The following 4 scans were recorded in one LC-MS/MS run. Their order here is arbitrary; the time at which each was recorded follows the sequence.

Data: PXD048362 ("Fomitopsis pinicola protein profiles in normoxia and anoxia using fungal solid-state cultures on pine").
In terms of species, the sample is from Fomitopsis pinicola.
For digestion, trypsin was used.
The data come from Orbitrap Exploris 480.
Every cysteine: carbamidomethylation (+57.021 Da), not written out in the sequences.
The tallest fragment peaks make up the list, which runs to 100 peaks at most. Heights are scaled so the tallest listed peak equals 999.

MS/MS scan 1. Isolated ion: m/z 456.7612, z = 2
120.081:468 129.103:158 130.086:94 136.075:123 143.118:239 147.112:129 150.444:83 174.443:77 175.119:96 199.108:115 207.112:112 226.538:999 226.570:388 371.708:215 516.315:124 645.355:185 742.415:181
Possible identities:
- GLPEDLIR - very high
Explained peaks: a2 143.118, y1 175.119, y6(2+) 371.708, y4 516.315, y5 645.355, y6 742.415
tR = 57.0 min

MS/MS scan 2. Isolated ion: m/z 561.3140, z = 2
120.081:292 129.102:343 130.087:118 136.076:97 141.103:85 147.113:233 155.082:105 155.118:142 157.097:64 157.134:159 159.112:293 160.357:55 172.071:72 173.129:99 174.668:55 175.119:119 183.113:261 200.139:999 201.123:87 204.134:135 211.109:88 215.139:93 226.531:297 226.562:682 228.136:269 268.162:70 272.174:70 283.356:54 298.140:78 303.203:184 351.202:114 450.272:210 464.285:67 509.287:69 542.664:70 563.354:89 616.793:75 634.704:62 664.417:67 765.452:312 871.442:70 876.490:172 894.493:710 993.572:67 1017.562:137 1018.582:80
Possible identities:
- NLETTLFGVK - very high
Explained peaks: F immonium 120.081, y1-H2O 129.102, y1-NH3 130.087, y1 147.113, internal GV 157.097, a2 200.139, b2-NH3 211.109, internal TL 215.139, b2 228.136, y3 303.203, y4 450.272, y5 563.354, y7 765.452, y8-H2O 876.490, y8 894.493
tR = 70.5 min

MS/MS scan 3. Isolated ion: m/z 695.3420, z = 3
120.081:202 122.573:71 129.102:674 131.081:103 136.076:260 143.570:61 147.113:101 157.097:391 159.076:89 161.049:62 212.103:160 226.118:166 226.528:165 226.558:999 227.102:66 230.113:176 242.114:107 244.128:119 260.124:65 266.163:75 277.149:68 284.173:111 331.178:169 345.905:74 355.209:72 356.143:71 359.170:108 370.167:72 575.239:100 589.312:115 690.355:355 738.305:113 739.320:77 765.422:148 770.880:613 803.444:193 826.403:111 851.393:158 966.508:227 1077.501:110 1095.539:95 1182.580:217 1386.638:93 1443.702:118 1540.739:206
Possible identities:
- GVSATQPGGFSEYITFSAHK - very high
Explained peaks: F immonium 120.081, a2 129.102, internal SA-CO 131.081, Y immonium 136.076, y1 147.113, b2 157.097, internal SA 159.076, internal PGG 212.103, b3-H2O 226.118, internal TQ 230.113, internal SAT-H2O 242.114, b3 244.128, internal SAT 260.124, y2-H2O 266.163, y2 284.173, y3 355.209, internal PGGF 359.170, y5 589.312, y6 690.355, y14(2+) 770.880, y7 803.444, y15-NH3(2+) 826.403, y8 966.508, y9 1095.539, y10 1182.580, y13 1443.702, y14 1540.739
tR = 64.4 min

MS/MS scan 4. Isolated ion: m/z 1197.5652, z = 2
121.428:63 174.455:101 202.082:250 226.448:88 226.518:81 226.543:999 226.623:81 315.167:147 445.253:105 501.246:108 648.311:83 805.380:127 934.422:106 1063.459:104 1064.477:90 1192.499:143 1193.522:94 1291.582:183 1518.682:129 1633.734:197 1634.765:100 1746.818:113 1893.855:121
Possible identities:
- SNIWFIDNIVEEESGTDVGNR - very high
Explained peaks: b2 202.082, b3 315.167, y4 445.253, b4 501.246, b5 648.311, y8 805.380, y9 934.422, y10 1063.459, y11 1192.499, y12 1291.582, y14 1518.682, y15 1633.734, y16 1746.818, y17 1893.855
tR = 97.7 min